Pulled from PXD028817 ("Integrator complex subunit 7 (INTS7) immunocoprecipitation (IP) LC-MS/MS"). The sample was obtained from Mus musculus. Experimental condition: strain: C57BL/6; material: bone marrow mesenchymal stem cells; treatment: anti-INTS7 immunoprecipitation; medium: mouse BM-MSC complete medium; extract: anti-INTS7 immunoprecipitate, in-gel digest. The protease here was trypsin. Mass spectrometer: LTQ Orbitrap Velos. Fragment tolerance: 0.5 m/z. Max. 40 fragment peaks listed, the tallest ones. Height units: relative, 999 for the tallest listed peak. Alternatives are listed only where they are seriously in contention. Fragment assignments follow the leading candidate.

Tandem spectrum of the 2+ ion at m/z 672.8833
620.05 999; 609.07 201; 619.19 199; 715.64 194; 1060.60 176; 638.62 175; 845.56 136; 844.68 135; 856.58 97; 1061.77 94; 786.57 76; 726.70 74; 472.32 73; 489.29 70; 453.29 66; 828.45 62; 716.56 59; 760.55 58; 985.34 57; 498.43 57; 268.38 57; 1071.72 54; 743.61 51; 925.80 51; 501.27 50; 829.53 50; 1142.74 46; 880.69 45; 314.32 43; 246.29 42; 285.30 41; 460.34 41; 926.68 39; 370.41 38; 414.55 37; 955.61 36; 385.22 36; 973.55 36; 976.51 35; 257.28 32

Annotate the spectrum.
y(4)+: 489.29
y(6)+ +LL: 715.64
y(7)+ +E: 844.68
y(8)+ +E: 973.55
y(9)+ +S: 1060.60
y(10)++ +R: 609.07
b(2)+ +KR: 285.30
b(4)+ +SE: 501.27
b(6)+ +EL: 743.61
b(7)+ +L: 856.58
b(9)+ +SQ: 1071.72
y(8)-H2O+: 955.61
b(2)-NH3+: 268.38
b(8)-H2O+: 925.80
a(10)+: 1142.74
y(6)+ M+1: 716.56
y(9)+ M+1: 1061.77

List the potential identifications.
KRSEELLSQVR, 99%

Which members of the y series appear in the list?
y4, y6, y7, y8, y9 and y10.

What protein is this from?
Centrosomal protein of 55 kDa (Cep55, Q8BT07), residues 322 to 332.

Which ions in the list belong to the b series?
b2, b4, b6, b7 and b9.